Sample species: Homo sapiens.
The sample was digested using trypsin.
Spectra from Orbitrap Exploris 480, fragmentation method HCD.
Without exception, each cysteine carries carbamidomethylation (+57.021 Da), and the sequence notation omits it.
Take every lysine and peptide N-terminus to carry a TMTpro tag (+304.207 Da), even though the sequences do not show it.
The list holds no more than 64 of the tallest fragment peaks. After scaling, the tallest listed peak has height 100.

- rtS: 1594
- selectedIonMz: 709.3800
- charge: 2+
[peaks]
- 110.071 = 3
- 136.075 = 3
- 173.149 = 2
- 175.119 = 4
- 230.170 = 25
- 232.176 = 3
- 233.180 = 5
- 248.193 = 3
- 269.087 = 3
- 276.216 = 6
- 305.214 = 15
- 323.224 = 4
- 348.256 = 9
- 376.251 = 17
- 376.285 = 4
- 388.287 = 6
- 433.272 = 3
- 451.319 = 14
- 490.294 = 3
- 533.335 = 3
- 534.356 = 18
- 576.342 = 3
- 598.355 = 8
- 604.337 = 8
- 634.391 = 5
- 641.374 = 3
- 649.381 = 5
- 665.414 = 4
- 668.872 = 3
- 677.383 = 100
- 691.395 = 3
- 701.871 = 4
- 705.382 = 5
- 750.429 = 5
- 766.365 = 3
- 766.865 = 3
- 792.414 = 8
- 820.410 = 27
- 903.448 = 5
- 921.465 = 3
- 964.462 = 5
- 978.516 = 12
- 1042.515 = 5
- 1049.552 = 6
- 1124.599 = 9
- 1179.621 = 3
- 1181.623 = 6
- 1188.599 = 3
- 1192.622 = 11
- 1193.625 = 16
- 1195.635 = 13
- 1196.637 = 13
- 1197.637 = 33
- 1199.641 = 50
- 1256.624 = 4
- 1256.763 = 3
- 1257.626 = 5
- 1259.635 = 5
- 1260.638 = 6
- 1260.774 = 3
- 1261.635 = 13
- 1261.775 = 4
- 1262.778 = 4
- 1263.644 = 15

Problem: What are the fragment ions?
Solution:
- 305.214: cleaved tag
- 348.256: a1
- 376.251: b1
- 433.272: b2
- 451.319: y1
- 490.294: b3
- 534.356: y2-CH4SO
- 576.342: a4
- 598.355: y2
- 604.337: b4
- 649.381: y3-CH4SO
- 677.383: prec-CH4SO 2+
- 705.382: b5
- 750.429: y4-CH4SO
- 792.414: a6
- 820.410: b6
- 903.448: b7-CH4SO
- 978.516: y7-CH4SO
- 1042.515: y7

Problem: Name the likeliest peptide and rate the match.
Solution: AGGNTDM(ox)K (secure)

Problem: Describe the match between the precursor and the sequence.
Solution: The m/z should be 709.3837 in theory, so the error is -5.2 ppm.